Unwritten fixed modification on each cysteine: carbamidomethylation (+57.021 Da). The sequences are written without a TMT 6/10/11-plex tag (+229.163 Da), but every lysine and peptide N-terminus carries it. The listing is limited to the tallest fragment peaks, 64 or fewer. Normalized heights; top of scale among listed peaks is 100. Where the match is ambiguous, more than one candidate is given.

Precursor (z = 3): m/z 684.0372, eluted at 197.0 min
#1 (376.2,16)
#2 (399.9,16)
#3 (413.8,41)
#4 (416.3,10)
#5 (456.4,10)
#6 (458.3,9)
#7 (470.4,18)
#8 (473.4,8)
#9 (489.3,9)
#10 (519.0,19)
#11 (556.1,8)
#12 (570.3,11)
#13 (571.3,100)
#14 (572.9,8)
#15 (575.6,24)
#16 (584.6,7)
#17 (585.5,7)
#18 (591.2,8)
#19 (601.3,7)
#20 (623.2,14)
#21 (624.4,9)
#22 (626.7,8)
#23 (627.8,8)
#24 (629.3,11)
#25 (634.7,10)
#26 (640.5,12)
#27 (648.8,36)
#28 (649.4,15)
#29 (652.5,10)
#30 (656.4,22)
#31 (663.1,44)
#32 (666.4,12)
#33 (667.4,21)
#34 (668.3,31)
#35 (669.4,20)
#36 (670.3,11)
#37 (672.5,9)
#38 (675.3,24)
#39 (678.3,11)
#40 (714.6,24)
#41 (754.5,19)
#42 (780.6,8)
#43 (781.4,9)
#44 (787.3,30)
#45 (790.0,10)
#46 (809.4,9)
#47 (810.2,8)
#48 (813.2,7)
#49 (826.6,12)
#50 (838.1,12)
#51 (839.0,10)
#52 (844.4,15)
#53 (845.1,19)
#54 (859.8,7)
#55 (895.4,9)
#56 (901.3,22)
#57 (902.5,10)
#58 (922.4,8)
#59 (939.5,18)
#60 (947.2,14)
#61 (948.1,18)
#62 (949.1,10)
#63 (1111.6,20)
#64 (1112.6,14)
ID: TRLPEIPLFMMETSR 99%
Formula: C88[13C]4H153N22[15N]O25S2; Theoretical neutral mass: 2049.0954 Da; Precursor mass error: -2.7 ppm; Share of listed intensity explained: 36%; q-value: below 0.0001; Observed mass: 2049.090 Da; Stretches of unproven order: T1-E5, M11-E12, T13-R15
Assignments:
* 623.2 = y5
* 754.5 = y6 +M
* 901.3 = y7 +F
* 1111.6 = y9 +PL
* 826.6 = b5
* 413.8 = b5^2+
* 939.5 = b6 +I
* 519.0 = b7^2+ +P
* 575.6 = b8^2+ +L
* 648.8 = b9^2+ +F
* 714.6 = b10^2+ +M
* 844.4 = b12^2+ +ME
* 668.3 = y11-H2O^2+
* 809.4 = b5-NH3
* 922.4 = b6-NH3
* 470.4 = b6^2+ or b2-NH3
* 678.3 = precursor-H2O^3+
* 902.5 = y7 isotope
* 1112.6 = y9 isotope

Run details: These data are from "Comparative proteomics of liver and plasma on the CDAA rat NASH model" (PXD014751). The sample originates from Rattus norvegicus. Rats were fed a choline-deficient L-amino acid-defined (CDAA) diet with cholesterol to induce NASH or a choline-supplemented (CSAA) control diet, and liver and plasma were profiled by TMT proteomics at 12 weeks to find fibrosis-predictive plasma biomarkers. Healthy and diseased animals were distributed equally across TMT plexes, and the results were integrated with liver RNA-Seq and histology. Sample details: strain: Han Wistar (RjHan:WI); time: 12 weeks on diet; diet: CDAA and CSAA animals mixed in one TMT plex. Protein cleavage by trypsin. For these measurements the instrument was Orbitrap Fusion Lumos and fragmentation was done by CID. The fragment scans are low resolution (about ±0.5 m/z).